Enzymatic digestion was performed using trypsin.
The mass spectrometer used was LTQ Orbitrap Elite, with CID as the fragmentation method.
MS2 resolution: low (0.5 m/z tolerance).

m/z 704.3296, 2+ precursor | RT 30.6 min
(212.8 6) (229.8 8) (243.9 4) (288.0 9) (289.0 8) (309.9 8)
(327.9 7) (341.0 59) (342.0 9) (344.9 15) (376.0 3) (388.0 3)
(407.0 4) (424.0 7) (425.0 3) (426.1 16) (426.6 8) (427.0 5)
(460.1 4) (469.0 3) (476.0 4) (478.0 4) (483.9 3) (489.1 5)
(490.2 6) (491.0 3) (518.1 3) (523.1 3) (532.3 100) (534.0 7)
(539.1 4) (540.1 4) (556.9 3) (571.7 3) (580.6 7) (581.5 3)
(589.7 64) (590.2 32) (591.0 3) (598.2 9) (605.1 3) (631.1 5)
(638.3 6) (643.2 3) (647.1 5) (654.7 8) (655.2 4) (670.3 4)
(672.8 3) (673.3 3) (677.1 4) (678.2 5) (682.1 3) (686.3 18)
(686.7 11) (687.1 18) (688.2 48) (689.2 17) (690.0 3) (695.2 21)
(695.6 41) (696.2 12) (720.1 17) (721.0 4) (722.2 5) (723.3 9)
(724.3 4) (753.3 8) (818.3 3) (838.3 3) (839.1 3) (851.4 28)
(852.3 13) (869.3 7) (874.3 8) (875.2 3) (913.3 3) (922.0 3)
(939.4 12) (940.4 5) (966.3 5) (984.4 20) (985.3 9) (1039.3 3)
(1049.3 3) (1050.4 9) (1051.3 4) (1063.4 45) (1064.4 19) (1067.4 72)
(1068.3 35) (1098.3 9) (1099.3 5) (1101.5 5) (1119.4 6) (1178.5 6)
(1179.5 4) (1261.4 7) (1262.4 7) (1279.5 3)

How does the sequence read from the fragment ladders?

The precursor sits at m/z 704.3296 with charge 2+, so the neutral mass is 1406.645 Da.

Starting from water plus a proton (19.018), the y series reads from the C-terminus:
y2 243.9: +224.9 = a gap consistent with K/Q + P
y3 341.0: +97.1 = P
y4 478.0: +137.0 = H
y6 688.2: +210.2 = a gap consistent with L/I + P
y7 851.4: +163.2 = Y
y8 966.3: +114.9 = D
y9 1063.4: +97.1 = P
y10 1178.5: +115.1 = D
Subtracting the last y ion from MH+: 229.2 = a gap consistent with D + N, or K/Q + T

b series | from N-terminus | start H+ (1.007):
b2 229.8: +228.8 = a gap consistent with D + N, or K/Q + T
b 556.9: +327.1 = a stretch that the mass alone does not identify
b 720.1: +163.2 = Y
b 1067.4: +347.3 = a stretch that the mass alone does not identify
b 1261.4: +194.0 = a gap consistent with G + H, or P + P
What remains between the final b ion and the whole peptide (MH+, less water)? 128.2 = K/Q

b 1261.4 plus y 243.9 differs from the neutral mass plus two protons by 96.6 = P

That gives {228.8}DPDY{210.2}HPP(K/Q); these steps do not settle the rest.

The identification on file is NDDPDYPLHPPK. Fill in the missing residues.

ND weighs 229.070, for the gap of 228.8.
PL weighs 210.137, for the gap of 210.2.
The peptide's calculated mass is 1406.647 Da.

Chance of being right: 99%
Peak assignments: y(9) 2+ 532.3, b(9) 1067.4, y(10) 2+ 589.7, y(3) 341.0, y(6) 688.2, y(9) 1063.4, precursor-H2O 2+ 695.6, b(9) isotope 1068.3, y(7) 851.4, y(9) isotope 1064.4, y(6) isotope 689.2, b(6) 720.1, y(7) 2+ 426.1, b(3) or y(6) 2+ 344.9, y(7) isotope 852.3, b(9)-NH3 1050.4, b(2) 229.8, b(11) 1261.4, b(4)-H2O 424.0, b(11) isotope 1262.4, b(3)-NH3 327.9, b(2)-NH3 212.8, y(10) 1178.5, y(8) 966.3, y(4) 478.0, b(9)-NH3 isotope 1051.3, y(2) 243.9, b(6) isotope 721.0, y(4)-H2O 460.1, b(5)-NH3 540.1, y(10) isotope 1179.5, b(5)-H2O 539.1, b(5) 556.9, b(9)-H2O 1049.3, b(8)-NH3 913.3